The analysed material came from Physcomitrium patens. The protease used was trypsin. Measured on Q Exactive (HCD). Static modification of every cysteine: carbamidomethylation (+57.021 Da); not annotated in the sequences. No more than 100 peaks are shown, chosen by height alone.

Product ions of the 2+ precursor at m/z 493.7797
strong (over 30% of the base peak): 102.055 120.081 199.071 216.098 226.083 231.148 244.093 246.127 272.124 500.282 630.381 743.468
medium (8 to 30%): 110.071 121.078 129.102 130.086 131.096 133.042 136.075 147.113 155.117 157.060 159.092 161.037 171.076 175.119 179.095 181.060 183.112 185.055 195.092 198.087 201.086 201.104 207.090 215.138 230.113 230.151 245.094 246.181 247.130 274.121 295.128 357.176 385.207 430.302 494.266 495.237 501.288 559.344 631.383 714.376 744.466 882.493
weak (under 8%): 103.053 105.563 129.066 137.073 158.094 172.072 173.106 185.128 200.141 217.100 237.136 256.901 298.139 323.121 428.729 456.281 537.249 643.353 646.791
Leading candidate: NEIAEALVK
Match confidence: 99%
Modified residues: none
Elemental formula: C43H75N11O15
Error: +0.4 ppm
Cleavages seen: 6 of 8
Measured neutral mass: 985.545 Da
Peak identities: 102.055: imm. E, 129.102: y1-H2O+, 130.086: y1-NH3+, 147.113: y1+, 216.098: a2+, 217.100: a2+ isotope, 226.083: b2-H2O+, 244.093: b2+, 245.094: b2+ isotope, 246.181: y2+, 272.124: int(AEA), 357.176: b3+, 385.207: int(IAEA), 430.302: y4+, 559.344: y5+, 630.381: y6+, 631.383: y6+ isotope, 743.468: y7+, 744.466: y7+ isotope